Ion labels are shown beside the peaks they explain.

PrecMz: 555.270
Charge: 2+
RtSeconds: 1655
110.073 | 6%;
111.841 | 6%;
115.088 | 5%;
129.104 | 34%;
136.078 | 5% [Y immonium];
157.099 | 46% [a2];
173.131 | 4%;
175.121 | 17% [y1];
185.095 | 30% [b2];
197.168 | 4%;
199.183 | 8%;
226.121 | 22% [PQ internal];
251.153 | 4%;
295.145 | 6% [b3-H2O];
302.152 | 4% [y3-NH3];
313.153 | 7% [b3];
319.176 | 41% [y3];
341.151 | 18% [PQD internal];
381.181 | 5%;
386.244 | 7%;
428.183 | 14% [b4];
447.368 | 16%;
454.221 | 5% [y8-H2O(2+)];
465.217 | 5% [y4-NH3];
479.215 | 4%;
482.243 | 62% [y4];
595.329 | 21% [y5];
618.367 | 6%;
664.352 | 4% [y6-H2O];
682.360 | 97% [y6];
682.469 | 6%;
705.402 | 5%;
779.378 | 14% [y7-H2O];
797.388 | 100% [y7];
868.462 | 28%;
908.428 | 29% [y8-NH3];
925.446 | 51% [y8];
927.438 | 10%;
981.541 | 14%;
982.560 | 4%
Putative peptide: SPQDSLYGSR
Confidence: confident
Modified residues: none; Elemental formula: C46H72N14O18; Calculated mass: 1108.5149 Da; Share of listed intensity explained: 77%; Cleavages seen: 7 of 9; Taxon: Homo sapiens; Measured neutral mass: 1108.525 Da; Residues whose order the peaks leave open: S1-P2, G8-S9

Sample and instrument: The sample material stems from Homo sapiens. Fragmentation used: HCD.